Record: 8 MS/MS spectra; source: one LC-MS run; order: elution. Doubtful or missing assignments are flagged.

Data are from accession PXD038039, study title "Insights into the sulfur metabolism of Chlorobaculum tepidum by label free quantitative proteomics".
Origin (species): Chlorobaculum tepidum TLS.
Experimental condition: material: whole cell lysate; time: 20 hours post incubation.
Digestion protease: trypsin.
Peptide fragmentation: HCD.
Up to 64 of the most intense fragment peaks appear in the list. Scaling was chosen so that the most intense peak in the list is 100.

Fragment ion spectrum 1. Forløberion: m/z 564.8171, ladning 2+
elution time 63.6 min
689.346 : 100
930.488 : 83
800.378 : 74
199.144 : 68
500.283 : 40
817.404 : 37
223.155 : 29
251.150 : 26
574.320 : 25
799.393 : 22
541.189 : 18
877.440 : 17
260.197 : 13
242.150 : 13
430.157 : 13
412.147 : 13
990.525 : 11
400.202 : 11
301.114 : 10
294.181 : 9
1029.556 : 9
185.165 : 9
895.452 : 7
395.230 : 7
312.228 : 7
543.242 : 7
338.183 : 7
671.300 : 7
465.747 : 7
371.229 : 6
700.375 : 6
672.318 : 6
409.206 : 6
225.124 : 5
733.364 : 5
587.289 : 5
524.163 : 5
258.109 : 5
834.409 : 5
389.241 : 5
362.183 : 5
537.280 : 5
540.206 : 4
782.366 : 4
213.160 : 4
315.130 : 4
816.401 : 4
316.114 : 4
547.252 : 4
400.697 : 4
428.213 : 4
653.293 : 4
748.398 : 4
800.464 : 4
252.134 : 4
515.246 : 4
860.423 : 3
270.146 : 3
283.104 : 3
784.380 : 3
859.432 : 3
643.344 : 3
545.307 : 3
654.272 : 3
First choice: VVIQN(+0.98)GQEIK (confident)
Calculated monoisotopic mass: 1127.6186 Da | Matched intensity: 64%
Matched peaks:
185.17: int VI-CO
199.14: b2
213.16: int VI
242.15: int IQ
258.11: int QE
260.20: y2
301.11: int QN(+0.98)G
312.23: b3
315.13: int GQE
371.23: y3-H2O
389.24: y3
400.20: y7-H2O++
400.70: y7-NH3++
409.21: y7++
428.21: int GQEI
430.16: int N(+0.98)GQE
465.75: y8++
574.32: y5
672.32: y6-NH3
689.35: y6
799.39: y7-H2O
800.38: y7-NH3
817.40: y7
930.49: y8
1029.56: y9

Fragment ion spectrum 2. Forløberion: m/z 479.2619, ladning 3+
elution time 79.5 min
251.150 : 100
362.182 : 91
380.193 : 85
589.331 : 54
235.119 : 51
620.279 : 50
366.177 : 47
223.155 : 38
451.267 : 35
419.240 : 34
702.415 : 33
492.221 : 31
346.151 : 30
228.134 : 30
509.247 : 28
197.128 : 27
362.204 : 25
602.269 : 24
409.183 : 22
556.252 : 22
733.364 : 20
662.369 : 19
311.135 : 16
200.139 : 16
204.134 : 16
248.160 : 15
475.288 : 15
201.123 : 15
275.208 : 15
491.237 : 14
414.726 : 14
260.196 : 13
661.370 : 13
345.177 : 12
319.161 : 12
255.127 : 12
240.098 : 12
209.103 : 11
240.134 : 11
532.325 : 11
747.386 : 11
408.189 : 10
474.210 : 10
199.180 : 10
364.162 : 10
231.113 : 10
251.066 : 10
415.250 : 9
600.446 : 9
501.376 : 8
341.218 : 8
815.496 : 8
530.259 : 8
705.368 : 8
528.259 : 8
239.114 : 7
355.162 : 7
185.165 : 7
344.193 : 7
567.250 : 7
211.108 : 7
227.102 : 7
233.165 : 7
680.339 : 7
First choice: HPEQQLININTK at M+1 (confident)
Calculated monoisotopic mass: 1433.7627 Da | Matched intensity: 32%
Matched peaks:
235.12: b2
248.16: y2
341.22: int LIN
344.19: y3-H2O
345.18: y3-NH3
346.15: b3-H2O
355.16: int PEQ
362.20: y3
364.16: b3
414.73: b7-H2O++
474.21: b4-H2O
475.29: y4
492.22: b4
589.33: y5
602.27: b5-H2O
620.28: b5
702.42: y6
705.37: a6
733.36: b6
815.50: y7

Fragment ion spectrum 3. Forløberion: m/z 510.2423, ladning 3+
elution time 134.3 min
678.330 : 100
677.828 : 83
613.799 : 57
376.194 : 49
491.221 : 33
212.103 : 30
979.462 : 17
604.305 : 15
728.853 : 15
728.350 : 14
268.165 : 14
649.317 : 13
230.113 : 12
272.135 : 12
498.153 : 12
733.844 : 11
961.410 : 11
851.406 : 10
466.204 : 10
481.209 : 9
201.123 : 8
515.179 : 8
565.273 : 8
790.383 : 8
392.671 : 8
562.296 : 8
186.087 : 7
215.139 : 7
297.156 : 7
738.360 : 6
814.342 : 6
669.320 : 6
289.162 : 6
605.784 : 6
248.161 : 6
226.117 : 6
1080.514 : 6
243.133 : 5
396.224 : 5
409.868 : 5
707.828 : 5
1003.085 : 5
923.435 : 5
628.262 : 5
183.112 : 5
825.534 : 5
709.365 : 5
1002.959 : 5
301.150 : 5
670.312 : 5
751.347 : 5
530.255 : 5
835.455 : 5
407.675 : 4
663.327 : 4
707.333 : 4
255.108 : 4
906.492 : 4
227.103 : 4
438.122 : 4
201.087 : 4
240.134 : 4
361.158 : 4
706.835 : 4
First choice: ATGAPAVFWLDSNR + an aluminium ion in place of three protons (+23.958 Da) (site open) (probable)
Matched peaks:
212.10: b3-H2O
226.12: int GAP
230.11: b3
240.13: int APA
268.17: int PAV
272.14: y2-NH3
289.16: y2
297.16: int GAPA
301.15: b4
376.19: y3
407.68: y6++
481.21: y7++
498.15: y4-NH3
515.18: y4
605.78: y10-H2O++
628.26: y5
814.34: y6
961.41: y7

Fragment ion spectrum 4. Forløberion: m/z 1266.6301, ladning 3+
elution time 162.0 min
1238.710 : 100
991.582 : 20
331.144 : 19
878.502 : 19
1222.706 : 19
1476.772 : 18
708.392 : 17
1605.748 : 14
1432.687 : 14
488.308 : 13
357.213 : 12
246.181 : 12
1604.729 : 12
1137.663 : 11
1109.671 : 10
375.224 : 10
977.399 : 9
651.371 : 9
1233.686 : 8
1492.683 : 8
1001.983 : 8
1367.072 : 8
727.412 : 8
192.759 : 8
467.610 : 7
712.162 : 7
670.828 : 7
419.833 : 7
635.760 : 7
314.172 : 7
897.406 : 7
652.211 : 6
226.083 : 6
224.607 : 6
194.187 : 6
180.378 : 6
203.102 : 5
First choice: AMQLALEEDRFQGDITTEATVDQNQLGLGYIEVK at M+2 (probable)
Calculated monoisotopic mass: 3794.8673 Da | Matched intensity: 40%
Matched peaks:
246.18: y2
314.17: int ALE
331.14: b3
357.21: y3-H2O
375.22: y3
488.31: y4
651.37: y5
708.39: y6
878.50: y8
991.58: y9
1233.69: y11
1432.69: b12
1476.77: y13
1604.73: b14

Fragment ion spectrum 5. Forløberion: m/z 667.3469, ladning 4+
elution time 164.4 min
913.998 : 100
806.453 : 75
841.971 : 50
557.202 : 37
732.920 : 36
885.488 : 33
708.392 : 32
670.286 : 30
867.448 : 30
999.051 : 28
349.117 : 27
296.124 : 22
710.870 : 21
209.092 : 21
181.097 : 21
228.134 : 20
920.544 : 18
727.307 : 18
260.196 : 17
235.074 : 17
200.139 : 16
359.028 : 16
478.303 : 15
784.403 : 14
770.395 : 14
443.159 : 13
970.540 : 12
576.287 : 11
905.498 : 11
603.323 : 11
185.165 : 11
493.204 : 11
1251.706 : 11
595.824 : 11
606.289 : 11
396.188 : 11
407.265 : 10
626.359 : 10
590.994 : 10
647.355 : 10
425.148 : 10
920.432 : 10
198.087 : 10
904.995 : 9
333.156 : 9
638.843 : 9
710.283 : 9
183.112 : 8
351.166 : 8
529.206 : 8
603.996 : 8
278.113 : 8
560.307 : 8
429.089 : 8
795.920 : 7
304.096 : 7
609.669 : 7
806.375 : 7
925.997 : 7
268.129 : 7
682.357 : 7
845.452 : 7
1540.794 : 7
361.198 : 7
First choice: (-18.01)-EPSM(+15.99)NLGLGSAFGRPPHLVTEAFLK (likely)
Matched peaks:
181.10: a2
200.14: int NL-CO
209.09: b2
228.13: int NL
235.07: int SM(+15.99)
260.20: y2
268.13: a3
278.11: b3-H2O
296.12: b3
349.12: int SM(+15.99)N
361.20: int FGR
407.27: y3
425.15: b4-H2O
443.16: b4
478.30: y4
493.20: b5-CH4SO
529.21: a5
557.20: b5
606.29: b6-CH4SO
609.67: y17+++
626.36: y11++
670.29: b6
708.39: y6
710.28: b7-NH3
727.31: b7
732.92: y13++
806.45: y14++
841.97: y15++
885.49: y16++
905.00: y17-H2O++
905.50: y17-H2O++ 13C
914.00: y17++
920.54: y8
970.54: y18++
999.05: y19++
1251.71: y11

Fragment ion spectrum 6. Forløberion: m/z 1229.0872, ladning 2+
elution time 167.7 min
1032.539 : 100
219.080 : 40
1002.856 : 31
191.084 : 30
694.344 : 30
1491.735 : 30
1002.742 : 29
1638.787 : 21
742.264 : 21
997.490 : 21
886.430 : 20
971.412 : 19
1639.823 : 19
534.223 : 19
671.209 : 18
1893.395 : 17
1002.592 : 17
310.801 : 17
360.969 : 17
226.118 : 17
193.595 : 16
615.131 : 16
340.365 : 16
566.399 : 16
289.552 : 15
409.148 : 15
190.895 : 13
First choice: M(+15.99)ASIDGQVFGSDSLPQLSEMLSK at M+1 (probable)
Calculated monoisotopic mass: 2455.1611 Da | Matched intensity: 42%
Matched peaks:
191.08: a2
219.08: b2
226.12: int PQ
534.22: b5
694.34: y6
1032.54: y9
1491.74: y14

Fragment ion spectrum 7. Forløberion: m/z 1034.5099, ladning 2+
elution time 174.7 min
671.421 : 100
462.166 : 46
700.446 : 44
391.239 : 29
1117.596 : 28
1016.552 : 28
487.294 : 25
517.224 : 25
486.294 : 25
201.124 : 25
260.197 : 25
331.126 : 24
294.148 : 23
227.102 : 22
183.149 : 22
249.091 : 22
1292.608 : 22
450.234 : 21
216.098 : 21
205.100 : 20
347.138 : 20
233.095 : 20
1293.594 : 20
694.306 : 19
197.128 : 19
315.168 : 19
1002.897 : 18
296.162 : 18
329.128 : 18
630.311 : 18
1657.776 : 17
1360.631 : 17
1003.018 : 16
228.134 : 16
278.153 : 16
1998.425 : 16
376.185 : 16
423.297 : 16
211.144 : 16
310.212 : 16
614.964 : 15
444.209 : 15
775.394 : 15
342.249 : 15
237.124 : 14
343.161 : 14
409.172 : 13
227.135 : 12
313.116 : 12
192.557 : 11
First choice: MTNDIFDISDNTPLVLMK at M+1 (probable)
Calculated monoisotopic mass: 2066.0064 Da | Matched intensity: 33%
Matched peaks:
205.10: a2
233.10: b2
278.15: y2
310.21: int PLV
313.12: int TND-H2O
329.13: b3-H2O
331.13: int TND
343.16: int NDI
347.14: b3
376.19: int DIF
391.24: y3
423.30: int PLVL
444.21: int TNDI
462.17: b4
700.45: y6
1117.60: y10

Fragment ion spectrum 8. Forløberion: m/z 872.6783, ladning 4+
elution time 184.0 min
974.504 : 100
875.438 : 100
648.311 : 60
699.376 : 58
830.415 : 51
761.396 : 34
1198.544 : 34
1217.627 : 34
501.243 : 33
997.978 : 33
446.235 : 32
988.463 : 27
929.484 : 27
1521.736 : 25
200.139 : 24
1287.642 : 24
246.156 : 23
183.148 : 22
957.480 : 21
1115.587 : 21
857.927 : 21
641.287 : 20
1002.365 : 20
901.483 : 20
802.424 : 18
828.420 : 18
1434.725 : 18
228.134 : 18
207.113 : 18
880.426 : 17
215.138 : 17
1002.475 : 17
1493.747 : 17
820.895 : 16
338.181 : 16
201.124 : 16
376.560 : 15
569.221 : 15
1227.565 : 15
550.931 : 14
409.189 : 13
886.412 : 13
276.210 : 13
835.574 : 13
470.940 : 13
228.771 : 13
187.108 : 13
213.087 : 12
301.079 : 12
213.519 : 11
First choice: RISVGEGMVSVGDFSHTFSFEGSVVNLFYYR at M+1 (confident)
Calculated monoisotopic mass: 3485.6714 Da | Matched intensity: 67%
Matched peaks:
187.11: int SV
200.14: int NL-CO
201.12: int IS
228.13: int NL
338.18: y2
501.24: y3
648.31: y4
699.38: b7
761.40: y5
802.42: a8
820.90: b16-H2O++
830.42: b8
875.44: y6
880.43: b17++
901.48: a9
929.48: b9
957.48: y7-NH3
974.50: y7
988.46: b19-H2O++
1115.59: b11
1198.54: b23-H2O++
1217.63: y10
1227.57: y21-NH3++
1287.64: b13
1493.75: y12
1521.74: b15